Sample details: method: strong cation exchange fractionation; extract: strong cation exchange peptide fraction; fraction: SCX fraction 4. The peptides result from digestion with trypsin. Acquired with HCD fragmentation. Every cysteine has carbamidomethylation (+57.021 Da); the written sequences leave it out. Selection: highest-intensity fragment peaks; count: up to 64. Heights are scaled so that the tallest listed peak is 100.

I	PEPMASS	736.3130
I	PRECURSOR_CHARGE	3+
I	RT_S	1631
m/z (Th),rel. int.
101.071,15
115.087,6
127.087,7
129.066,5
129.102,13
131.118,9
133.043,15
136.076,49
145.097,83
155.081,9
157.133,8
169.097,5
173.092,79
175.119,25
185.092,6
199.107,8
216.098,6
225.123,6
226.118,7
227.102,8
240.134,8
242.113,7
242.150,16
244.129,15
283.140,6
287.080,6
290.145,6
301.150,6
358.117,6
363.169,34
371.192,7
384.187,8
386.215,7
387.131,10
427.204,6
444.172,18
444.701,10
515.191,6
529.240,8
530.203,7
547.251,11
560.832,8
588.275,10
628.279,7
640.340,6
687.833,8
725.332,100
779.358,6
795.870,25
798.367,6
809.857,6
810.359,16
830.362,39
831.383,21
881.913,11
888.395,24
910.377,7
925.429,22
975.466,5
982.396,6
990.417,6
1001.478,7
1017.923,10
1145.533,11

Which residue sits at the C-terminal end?
R, that is, arginine.

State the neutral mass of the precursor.
2205.917 Da, found by subtracting 1.00728 from the m/z and multiplying the difference by 3.

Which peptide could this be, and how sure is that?
1) TAAGSCPECQGSLYPSNHDR (near certain)

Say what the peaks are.
mz,ion
101.071,imm. Q
129.066,internal AG
133.043,imm. C(cam)
136.076,imm. Y
145.097,a2
155.081,b2-H2O
173.092,b2
175.119,y1
185.092,internal PS
199.107,internal PE-CO
216.098,internal AGS
226.118,b3-H2O
227.102,internal PE
244.129,b3
283.140,b4-H2O
290.145,y2
301.150,b4
363.169,y6++
387.131,internal CPE
427.204,y3
444.701,y7++
515.191,internal PECQ
530.203,b6-H2O
628.279,y5
725.332,y6
830.362,y14++
888.395,y7
910.377,y15++
982.396,y17++
1001.478,y8
1017.923,y18++
1145.533,y10

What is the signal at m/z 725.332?
The peak at m/z 725.332 is y6: the last 6 residues (PSNHDR), charge 1+.

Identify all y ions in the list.
y1, y2, y3, y5, y6, y7, y8, y10, y14, y15, y17 and y18.